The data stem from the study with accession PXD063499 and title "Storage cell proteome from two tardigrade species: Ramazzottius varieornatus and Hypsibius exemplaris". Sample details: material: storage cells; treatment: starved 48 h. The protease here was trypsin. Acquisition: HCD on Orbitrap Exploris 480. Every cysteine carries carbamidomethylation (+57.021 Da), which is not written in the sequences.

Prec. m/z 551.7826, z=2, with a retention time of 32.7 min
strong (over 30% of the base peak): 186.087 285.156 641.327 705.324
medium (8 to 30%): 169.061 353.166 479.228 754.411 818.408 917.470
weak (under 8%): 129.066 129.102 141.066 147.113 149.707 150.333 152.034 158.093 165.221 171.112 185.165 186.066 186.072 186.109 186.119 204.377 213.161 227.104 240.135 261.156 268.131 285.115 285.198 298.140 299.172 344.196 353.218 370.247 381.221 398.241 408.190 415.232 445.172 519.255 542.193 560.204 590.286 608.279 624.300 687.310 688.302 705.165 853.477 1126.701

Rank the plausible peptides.
GQVLPEAM(ox)NK
Confidence: 0.99

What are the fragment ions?
129.102 (y(1)-H2O), 147.113 (y(1)), 158.093 (a(2)), 169.061 (b(2)-NH3), 185.165 (int. VL-CO), 186.087 (b(2)), 213.161 (int. VL), 227.104 (int. PE), 261.156 (y(2)), 268.131 (b(3)-NH3), 285.156 (b(3)), 298.140 (int. PEA), 344.196 (y(3)-CH4SO), 353.166 (y(6) 2+), 370.247 (a(4)), 398.241 (b(4)), 408.190 (y(3)), 415.232 (y(4)-CH4SO), 479.228 (y(4)), 641.327 (y(6)-CH4SO), 687.310 (y(6)-H2O), 688.302 (y(6)-NH3), 705.324 (y(6)), 754.411 (y(7)-CH4SO), 818.408 (y(7)), 853.477 (y(8)-CH4SO), 917.470 (y(8))

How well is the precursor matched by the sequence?
The deviation from the calculated m/z of 551.7817 is +1.6 ppm.